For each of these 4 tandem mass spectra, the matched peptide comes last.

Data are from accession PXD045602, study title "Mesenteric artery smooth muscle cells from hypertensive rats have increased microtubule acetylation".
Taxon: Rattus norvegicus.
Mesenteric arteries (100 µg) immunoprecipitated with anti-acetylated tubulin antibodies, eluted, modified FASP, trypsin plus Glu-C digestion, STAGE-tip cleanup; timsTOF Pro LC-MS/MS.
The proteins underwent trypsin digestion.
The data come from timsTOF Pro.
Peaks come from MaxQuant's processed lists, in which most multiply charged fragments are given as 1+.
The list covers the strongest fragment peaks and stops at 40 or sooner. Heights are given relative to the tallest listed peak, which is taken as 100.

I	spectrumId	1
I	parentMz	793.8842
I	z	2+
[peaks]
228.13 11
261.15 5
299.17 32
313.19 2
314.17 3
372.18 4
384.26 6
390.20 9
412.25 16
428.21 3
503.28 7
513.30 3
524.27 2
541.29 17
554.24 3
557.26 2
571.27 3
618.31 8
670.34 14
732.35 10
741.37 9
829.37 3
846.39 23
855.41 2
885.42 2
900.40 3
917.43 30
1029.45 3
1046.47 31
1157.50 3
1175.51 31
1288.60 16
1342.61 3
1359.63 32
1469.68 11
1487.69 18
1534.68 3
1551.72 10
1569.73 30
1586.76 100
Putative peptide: VQALEEANNDLENK
Conf.: 99%
Mods: none
Chemical formula: C65H107N19O27
Matched intensity: 89%
Cleavages seen: 12 of 13
Source protein: Keratin, type I cytoskeletal 9 (KRT9, P35527)
Peak assignments: 228.13 b2, 261.15 y2, 299.17 b3, 313.19 internal-QAL, 314.17 internal-ALE, 372.18 y3-H2O, 384.26 a4, 390.20 y3, 412.25 b4, 503.28 y4, 513.30 a5, 524.27 b5-NH3, 541.29 b5, 618.31 y5, 670.34 b6, 732.35 y6, 741.37 b7, 829.37 y7-NH3, 846.39 y7, 855.41 b8, 900.40 y8-NH3, 917.43 y8, 1029.45 y9-NH3, 1046.47 y9, 1157.50 y10-H2O, 1175.51 y10, 1288.60 y11, 1342.61 y12-NH3, 1359.63 y12, 1469.68 y13-H2O, 1487.69 y13, 1586.76 prec

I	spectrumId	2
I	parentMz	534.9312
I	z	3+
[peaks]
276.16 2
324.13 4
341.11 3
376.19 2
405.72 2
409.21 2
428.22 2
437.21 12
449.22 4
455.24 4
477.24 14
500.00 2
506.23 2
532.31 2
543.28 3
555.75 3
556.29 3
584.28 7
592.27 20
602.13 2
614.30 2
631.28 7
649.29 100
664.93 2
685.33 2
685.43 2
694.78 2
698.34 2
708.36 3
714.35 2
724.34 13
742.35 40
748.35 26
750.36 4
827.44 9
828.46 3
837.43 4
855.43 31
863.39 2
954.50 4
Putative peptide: ADHLFTGIVGDTSNR
Conf.: 99%
Mods: none
Chemical formula: C68H107N21O24
Matched intensity: 86%
Cleavages seen: 10 of 14
Peak assignments: 324.13 b3, 376.19 y3, 409.21 a4, 428.22 b8(2+), 437.21 b4, 477.24 y4, 556.29 a5, 584.28 b5, 592.27 y5, 614.30 b12(2+), 631.28 y6-H2O, 649.29 y6, 685.33 b6, 714.35 a7, 724.34 b7-H2O, 742.35 b7, 748.35 y7, 827.44 a8, 837.43 b8-H2O, 855.43 b8, 954.50 b9

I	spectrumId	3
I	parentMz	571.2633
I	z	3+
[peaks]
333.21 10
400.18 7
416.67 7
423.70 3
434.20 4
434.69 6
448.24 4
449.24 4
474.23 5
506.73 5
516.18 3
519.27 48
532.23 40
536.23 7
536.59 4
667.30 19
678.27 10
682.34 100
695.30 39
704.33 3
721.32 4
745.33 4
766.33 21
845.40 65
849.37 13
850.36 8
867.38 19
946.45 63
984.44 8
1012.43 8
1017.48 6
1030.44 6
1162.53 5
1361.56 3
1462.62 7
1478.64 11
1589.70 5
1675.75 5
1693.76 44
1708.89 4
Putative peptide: SKSDNYATYYADSVK
Conf.: 99%
Mods: none
Chemical formula: C75H110N18O28
Matched intensity: 81%
Cleavages seen: 8 of 14
Source protein: Ig-like domain-containing protein (ENSRNOG00000070891, A0A8I6A9Q7)
Peak assignments: 333.21 y3, 400.18 b4-H2O, 434.20 b8(2+), 448.24 y4, 506.73 b9-H2O(2+), 519.27 y5, 532.23 b5, 667.30 a6, 678.27 b6-NH3, 682.34 y6, 695.30 b6, 766.33 b7, 845.40 y7, 849.37 b8-H2O, 850.36 b8-NH3, 867.38 b8, 946.45 y8, 1012.43 b9-H2O, 1017.48 y9, 1030.44 b9, 1162.53 y10-H2O, 1361.56 b12-H2O, 1478.64 y13-H2O

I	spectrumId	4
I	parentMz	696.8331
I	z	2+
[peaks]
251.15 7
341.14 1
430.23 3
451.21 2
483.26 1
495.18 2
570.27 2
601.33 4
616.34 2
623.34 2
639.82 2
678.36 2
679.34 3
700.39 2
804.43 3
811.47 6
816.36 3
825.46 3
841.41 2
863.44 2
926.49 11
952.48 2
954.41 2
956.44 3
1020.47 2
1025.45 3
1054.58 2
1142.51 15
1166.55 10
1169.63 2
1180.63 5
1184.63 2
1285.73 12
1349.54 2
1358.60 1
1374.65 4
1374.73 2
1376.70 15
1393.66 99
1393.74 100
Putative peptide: HLWDYTFGPEK
Conf.: 90%
Mods: none
Chemical formula: C67H89N15O18
Matched intensity: 9%
Cleavages seen: 5 of 10
Source protein: Actin-related protein 2 (Actr2, Q5M7U6)
Peak assignments: 251.15 b2, 430.23 y4, 816.36 b6, 841.41 y7, 956.44 y8, 1142.51 y9